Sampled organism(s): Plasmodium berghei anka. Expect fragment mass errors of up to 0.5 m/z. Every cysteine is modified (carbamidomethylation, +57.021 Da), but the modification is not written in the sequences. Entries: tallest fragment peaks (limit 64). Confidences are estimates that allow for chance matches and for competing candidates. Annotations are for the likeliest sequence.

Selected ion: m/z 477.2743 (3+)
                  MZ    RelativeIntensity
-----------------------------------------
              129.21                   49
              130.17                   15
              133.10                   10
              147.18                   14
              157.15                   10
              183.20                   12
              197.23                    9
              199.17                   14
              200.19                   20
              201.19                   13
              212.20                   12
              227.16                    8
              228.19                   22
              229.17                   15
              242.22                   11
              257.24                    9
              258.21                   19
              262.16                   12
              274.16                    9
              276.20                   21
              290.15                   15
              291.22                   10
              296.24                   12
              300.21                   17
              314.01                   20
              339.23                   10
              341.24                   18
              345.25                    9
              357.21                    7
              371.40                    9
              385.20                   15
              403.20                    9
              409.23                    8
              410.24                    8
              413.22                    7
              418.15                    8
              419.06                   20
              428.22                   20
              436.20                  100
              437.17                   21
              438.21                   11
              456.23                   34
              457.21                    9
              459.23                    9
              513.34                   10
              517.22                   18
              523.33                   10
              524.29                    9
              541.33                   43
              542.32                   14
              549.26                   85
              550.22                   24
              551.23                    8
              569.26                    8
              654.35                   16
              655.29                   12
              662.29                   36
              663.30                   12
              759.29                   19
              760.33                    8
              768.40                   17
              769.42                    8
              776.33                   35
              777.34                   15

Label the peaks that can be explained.
- y1, 147.18
- y2, 276.20
- y3, 436.20
- y4, 549.26
- y5, 662.29
- y6, 776.33
- b2, 242.22
- b3, 341.24
- b5, 541.33
- b6, 654.35
- b7, 768.40
- y3-H2O, 418.15
- b5-H2O, 523.33
- a5, 513.34
- y3 isotope, 437.17
- b5 isotope, 542.32
- y4 isotope, 550.22
- y5 isotope, 663.30
- b7 isotope, 769.42
- y6 isotope, 777.34

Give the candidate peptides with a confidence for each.
1. IKVEAINLLCEK - high, 99%

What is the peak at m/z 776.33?
m/z 776.33 is y6: the last 6 residues (NLLCEK), charge 1+.

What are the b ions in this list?
b2, b3, b5, b6 and b7.